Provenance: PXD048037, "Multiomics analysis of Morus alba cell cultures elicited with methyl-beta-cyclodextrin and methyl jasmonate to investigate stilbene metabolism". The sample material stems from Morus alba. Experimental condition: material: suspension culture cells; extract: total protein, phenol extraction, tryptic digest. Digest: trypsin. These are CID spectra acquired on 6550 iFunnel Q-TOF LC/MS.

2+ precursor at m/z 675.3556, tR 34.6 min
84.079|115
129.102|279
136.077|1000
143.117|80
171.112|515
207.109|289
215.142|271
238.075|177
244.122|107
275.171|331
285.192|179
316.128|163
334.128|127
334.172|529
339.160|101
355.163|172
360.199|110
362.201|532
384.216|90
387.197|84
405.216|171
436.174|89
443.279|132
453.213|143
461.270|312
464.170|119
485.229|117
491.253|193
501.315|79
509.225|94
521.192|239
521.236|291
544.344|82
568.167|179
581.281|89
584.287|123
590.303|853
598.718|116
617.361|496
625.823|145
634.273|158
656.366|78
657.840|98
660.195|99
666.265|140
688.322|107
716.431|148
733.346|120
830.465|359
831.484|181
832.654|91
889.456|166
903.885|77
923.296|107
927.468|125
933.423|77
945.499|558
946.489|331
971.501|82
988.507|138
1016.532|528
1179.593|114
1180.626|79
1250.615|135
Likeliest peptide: VAYADGGVGVVSQK
Certainty: 0.99
Modified residues: none; Elemental formula: C59H96N16O20; Mass error: -1.5 ppm; Share of listed intensity explained: 58%; Protein: Branched-chain-amino-acid aminotransferase (L484_007773, W9RKD9); Measured neutral mass: 1348.697 Da
Fragment assignments: 129.102 [y1-H2O]; 136.077 [immonium Y]; 143.117 [a2]; 171.112 [b2]; 275.171 [y2]; 334.172 [b3]; 362.201 [y3]; 387.197 [b4-H2O]; 405.216 [b4]; 461.270 [y4]; 590.303 [y12^2]; 617.361 [y6]; 625.823 [y13^2]; 634.273 [b7]; 716.431 [y7]; 733.346 [b8]; 830.465 [y9]; 889.456 [b10]; 945.499 [y10]; 988.507 [b11]; 1016.532 [y11]; 1179.593 [y12]; 1250.615 [y13]